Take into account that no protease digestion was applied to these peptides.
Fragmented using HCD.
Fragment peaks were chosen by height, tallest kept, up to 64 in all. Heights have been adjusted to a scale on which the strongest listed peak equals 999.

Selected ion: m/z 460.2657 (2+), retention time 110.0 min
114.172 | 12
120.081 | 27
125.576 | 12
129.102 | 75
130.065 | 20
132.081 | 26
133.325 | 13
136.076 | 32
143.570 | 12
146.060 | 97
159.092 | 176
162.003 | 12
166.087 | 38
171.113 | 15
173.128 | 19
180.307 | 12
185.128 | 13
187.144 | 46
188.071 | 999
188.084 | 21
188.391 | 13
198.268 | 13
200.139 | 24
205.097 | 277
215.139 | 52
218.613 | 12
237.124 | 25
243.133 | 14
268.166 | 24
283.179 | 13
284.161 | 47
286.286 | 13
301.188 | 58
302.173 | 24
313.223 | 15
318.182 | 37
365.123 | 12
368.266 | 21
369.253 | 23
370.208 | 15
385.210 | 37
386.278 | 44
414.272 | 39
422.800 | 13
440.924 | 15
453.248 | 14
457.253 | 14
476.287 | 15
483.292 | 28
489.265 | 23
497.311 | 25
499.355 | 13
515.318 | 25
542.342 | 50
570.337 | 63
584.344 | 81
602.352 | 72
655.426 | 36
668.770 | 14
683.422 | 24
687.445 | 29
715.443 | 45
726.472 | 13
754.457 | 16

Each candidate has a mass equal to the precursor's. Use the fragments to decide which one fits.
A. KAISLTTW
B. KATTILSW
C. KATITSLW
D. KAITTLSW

C = KATITSLW. Looking at matched b and y ions, we get 4 for A, 5 for B, 8 for C and 6 for D.

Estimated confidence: 0.99
Fragment annotation: 159.09 -> imm(W), 200.14 -> b(2), 205.10 -> y(1), 283.18 -> b(3)-18, 284.16 -> b(3)-17, 301.19 -> b(3), 302.17 -> internal-ITS, 318.18 -> y(2), 386.28 -> a(4), 414.27 -> b(4), 497.31 -> b(5)-18, 515.32 -> b(5), 584.34 -> b(6)-18, 602.35 -> b(6), 687.45 -> a(7), 715.44 -> b(7)